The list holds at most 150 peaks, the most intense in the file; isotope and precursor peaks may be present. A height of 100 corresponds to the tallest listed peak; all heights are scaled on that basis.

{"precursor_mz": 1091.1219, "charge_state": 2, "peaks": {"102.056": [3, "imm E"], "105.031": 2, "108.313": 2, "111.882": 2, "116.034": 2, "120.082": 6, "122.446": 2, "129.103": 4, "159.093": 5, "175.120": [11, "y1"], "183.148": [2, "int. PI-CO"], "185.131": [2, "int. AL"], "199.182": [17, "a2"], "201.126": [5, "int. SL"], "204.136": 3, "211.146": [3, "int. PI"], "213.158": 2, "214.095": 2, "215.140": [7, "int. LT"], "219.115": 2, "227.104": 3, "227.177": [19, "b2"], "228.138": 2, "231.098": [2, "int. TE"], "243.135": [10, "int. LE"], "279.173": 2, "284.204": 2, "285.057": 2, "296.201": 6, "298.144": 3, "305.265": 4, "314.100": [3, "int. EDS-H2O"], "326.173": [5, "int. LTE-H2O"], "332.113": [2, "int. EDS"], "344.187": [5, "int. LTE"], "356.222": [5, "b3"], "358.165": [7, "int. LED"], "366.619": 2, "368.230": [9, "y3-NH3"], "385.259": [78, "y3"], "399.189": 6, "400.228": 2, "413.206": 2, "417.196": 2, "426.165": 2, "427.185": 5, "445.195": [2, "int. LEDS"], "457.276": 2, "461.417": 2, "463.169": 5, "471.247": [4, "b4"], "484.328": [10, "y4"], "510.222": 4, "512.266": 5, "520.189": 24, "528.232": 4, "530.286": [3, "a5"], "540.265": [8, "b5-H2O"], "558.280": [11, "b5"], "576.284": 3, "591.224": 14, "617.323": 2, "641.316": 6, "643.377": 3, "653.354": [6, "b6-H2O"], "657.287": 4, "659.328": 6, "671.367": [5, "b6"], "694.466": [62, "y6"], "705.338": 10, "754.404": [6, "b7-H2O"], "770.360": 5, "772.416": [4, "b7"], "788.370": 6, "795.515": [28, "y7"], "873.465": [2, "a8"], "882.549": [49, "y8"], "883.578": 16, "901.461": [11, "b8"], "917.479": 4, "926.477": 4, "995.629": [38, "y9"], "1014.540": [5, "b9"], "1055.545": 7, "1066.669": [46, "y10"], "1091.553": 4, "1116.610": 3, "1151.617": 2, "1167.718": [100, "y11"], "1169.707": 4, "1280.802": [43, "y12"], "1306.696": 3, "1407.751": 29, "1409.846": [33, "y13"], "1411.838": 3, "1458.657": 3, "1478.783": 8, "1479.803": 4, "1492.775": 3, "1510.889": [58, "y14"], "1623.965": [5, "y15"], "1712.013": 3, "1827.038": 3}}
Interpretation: LLEDSLTEITALSTPIVPIR
Assignment confidence: very high, 99%
Intensity explained: 72%
Cleavages seen: 16 of 19
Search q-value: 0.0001
Taxon: Bacillus subtilis
Neutral mass: 2180.229 Da

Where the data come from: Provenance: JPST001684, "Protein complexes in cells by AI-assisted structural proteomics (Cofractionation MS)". Organism(s): Bacillus subtilis subsp. subtilis str. 168. Experimental condition: strain: 168. Digested with trypsin. Spectra were acquired on Q Exactive.